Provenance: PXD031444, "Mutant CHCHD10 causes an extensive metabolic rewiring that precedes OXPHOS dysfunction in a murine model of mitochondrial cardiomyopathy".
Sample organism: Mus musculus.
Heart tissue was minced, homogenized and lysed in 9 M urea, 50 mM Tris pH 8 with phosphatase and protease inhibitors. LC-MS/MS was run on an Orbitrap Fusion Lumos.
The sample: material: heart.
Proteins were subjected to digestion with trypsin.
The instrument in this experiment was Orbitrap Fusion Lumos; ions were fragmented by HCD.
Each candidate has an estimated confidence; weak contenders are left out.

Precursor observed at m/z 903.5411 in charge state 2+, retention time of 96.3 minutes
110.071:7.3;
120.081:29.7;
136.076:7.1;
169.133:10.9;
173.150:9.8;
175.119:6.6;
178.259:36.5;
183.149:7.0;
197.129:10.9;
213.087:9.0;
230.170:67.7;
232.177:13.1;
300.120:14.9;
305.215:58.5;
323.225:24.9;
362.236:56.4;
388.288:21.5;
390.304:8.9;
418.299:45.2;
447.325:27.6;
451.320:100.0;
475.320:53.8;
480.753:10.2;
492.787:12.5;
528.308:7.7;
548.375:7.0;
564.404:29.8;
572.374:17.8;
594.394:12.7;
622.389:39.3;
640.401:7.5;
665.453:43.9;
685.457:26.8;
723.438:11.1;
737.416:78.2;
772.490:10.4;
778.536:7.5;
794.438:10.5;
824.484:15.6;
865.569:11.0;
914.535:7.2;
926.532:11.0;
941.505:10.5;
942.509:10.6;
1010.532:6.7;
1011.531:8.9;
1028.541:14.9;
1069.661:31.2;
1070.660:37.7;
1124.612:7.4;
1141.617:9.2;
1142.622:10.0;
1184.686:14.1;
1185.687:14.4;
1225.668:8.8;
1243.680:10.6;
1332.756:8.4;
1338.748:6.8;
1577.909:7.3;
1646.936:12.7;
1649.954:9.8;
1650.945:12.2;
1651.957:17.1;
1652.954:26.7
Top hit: (tmtpro)-GIFN(deam)GFSITLK(tmtpro)
Est. probability: 0.99
Mods: a TMTpro tag on the N-terminus, deamidation on N4 and a TMTpro tag on K11
Formula: C73[13C]14H138N14[15N]4O22
Mass error: +5.1 ppm
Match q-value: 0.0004
Precursor neutral mass: 1805.068 Da
Order not shown by the fragments: none
Annotated peaks:
451.32  y1
737.42  b4
305.22  intact tag
362.24  b1
475.32  b2
665.45  y3
622.39  b3
1070.66  y7 isotope
1069.66  y7
564.40  y2
120.08  imm F
447.33  a2
1028.54  b7
1185.69  y8 isotope
1184.69  y8
594.39  a3
865.57  y5
942.51  b6 isotope
941.51  b6
794.44  b5
1142.62  b8 isotope
1141.62  b8
778.54  y4
1010.53  b7-H2O